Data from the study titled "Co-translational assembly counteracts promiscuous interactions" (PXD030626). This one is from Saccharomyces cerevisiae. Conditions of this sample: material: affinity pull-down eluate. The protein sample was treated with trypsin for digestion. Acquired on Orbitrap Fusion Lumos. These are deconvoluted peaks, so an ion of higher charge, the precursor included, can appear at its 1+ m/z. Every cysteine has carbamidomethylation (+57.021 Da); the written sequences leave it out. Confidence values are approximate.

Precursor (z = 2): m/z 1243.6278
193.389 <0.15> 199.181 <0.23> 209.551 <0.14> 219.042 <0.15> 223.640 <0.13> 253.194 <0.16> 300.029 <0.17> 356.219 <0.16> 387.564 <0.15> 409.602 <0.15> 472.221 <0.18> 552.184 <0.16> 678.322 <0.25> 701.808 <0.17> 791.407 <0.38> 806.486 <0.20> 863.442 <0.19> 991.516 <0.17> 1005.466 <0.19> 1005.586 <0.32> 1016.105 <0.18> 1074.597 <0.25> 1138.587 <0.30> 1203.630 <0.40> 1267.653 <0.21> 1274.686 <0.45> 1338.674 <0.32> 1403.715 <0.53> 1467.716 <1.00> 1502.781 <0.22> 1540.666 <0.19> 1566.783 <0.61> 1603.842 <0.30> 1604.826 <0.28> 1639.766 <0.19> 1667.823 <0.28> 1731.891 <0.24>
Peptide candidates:
1. LIESTFQTVEAEFTVLM(ox)ENIR 99%
Mods: oxidation on M17; Calculated mass: 2485.2410 Da; Precursor mass error: +0.0 ppm; Matched intensity: 60%; Bonds covered: 10 of 20; Protein: Nucleoporin NUP159 (NUP159, P40477); Protein positions: 1213-1233; Species: Saccharomyces cerevisiae; Residues whose order the peaks leave open: L1-E3, S4-Q7, T14-V15, M17-R21
Peak labels: 199.181 = a2+, 356.219 = b3+, 678.322 = y5+, 791.407 = y6+, 991.516 = y8+, 1074.597 = y9-CH4SO+, 1138.587 = y9+, 1203.630 = y10-CH4SO+, 1267.653 = y10+, 1338.674 = y11+, 1403.715 = y12-CH4SO+, 1467.716 = y12+, 1502.781 = y13-CH4SO+, 1566.783 = y13+, 1603.842 = y14-CH4SO+, 1667.823 = y14+, 1731.891 = y15-CH4SO+